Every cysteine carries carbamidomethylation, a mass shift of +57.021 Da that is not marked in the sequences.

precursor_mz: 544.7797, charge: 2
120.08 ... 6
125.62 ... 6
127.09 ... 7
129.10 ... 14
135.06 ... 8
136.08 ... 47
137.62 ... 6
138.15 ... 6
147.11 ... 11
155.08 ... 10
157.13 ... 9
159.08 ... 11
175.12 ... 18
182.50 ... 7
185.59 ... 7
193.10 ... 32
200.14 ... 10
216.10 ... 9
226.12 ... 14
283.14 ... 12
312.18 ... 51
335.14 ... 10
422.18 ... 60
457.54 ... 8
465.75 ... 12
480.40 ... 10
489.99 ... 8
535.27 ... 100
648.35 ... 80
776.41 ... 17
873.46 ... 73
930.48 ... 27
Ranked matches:
* SAGPQLISCR (confidence 99%)
Modifications: only the fixed ones | Formula: C44H77N15O15S | Calculated mass: 1087.5444 Da | Mass error: +0.4 ppm | Intensity explained: 65% | Backbone bonds with an ion: 8 of 9 | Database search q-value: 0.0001 | Organism: Trichoplusia ni | Residues the ladder does not order: S1-A2
Labelled peaks: y1 = 175.12 | y2 = 335.14 | y3 = 422.18 | y4 = 535.27 | y5 = 648.35 | y6 = 776.41 | y7 = 873.46 | y8 = 930.48 | y8++ = 465.75 | b2 = 159.08 | b3 = 216.10 | int. GP-CO = 127.09 | int. GP = 155.08 | int. PQ = 226.12 | int. GPQ = 283.14

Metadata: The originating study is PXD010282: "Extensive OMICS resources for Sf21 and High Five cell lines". The study's record names Spodoptera frugiperda and Trichoplusia ni. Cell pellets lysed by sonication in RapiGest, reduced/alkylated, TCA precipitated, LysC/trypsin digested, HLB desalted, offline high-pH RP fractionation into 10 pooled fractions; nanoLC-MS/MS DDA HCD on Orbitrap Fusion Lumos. Recorded for this sample: strain: High Five; material: cells; extract: tryptic peptides, high pH reversed-phase prefractionated; method: MaxQuant Andromeda peak list, HCD FTMS. For digestion, trypsin was used. Charge deconvolution was applied to those fragments whose charge was readable.